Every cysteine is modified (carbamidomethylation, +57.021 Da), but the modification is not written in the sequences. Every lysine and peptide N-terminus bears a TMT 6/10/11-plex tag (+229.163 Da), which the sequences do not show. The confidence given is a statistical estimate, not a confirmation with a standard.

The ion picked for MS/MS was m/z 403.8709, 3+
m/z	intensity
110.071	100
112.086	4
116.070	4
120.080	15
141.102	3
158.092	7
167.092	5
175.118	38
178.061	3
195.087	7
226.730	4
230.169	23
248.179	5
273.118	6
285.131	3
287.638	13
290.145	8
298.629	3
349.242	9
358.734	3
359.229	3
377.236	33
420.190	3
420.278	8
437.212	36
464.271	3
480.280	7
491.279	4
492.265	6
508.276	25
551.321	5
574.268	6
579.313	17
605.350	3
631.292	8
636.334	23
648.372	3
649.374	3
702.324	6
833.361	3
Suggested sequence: FMAGHFDR
Confidence: almost certain, 99%
Mods: only the fixed ones | Formula: C52[13C]4H81N14[15N]O13S | Theoretical neutral mass: 1208.5964 Da | Mass error: -4.5 ppm | Intensity explained: 87% | Bonds covered: 7 of 7 | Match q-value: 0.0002 | Precursor neutral mass: 1208.591 Da | Order not shown by the fragments: none
Peaks accounted for:
110.07	imm(H)
112.09	imm(R-NH3)
120.08	imm(F)
158.09	y1-NH3
167.09	int GH-CO
175.12	y1
195.09	int GH
230.17	tag ion
273.12	y2-NH3
285.13	int HF
287.64	y4^2+
290.15	y2
349.24	a1
377.24	b1
437.21	y3
480.28	a2
508.28	b2
551.32	a3
574.27	y4
579.31	b3
631.29	y5
636.33	b4
702.32	y6
833.36	y7

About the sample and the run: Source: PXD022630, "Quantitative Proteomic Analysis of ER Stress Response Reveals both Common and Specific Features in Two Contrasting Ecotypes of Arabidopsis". organism=Arabidopsis thaliana. The sample: material: whole seedlings. Proteins were digested with trypsin. Note that the data were acquired on Q Exactive with HCD fragmentation.